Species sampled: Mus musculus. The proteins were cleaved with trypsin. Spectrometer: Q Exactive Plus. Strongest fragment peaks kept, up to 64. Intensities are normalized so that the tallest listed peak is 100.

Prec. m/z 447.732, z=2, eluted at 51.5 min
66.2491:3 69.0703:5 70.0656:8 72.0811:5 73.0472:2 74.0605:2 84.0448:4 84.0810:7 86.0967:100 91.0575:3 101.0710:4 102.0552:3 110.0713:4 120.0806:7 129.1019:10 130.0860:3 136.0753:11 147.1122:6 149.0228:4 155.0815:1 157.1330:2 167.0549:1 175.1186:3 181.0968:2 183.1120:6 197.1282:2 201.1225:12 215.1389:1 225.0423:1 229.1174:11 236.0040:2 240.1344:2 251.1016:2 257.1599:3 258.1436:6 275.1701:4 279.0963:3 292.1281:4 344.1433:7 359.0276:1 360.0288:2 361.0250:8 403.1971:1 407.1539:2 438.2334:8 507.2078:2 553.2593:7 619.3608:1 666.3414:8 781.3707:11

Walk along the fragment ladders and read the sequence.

With a charge of 2+, the precursor at m/z 447.732 amounts to 893.449 Da as a neutral molecule.

Beginning at water plus a proton (19.018), read the y ions from the C-terminus:
y1 147.1122: +128.0944 = K
y2 275.1701: +128.0579 = Q
y3 438.2334: +163.0633 = Y
y4 553.2593: +115.0259 = D
y5 666.3414: +113.0821 = L/I
y6 781.3707: +115.0293 = D
Mass difference, last y ion to MH+: 113.09 = L/I

Peptide matched to the spectrum: IDIDYQK, computed mass 893.449 Da. The ladders do not distinguish L from I.

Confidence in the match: 0.99
Annotated peaks: 84.0448 is imm Q-17; 84.0810 is imm K-17; 86.0967 is imm L/I; 101.0710 is imm Q; 129.1019 is y1-18; 130.0860 is y1-17; 136.0753 is imm Y; 147.1122 is y1; 201.1225 is a2; 229.1174 is b2; 251.1016 is internal-DY-28; 257.1599 is y2-18; 258.1436 is y2-17; 275.1701 is y2; 279.0963 is internal-DY; 292.1281 is internal-YQ; 344.1433 is internal-DID; 407.1539 is internal-DYQ; 438.2334 is y3; 507.2078 is internal-DIDY; 553.2593 is y4; 666.3414 is y5; 781.3707 is y6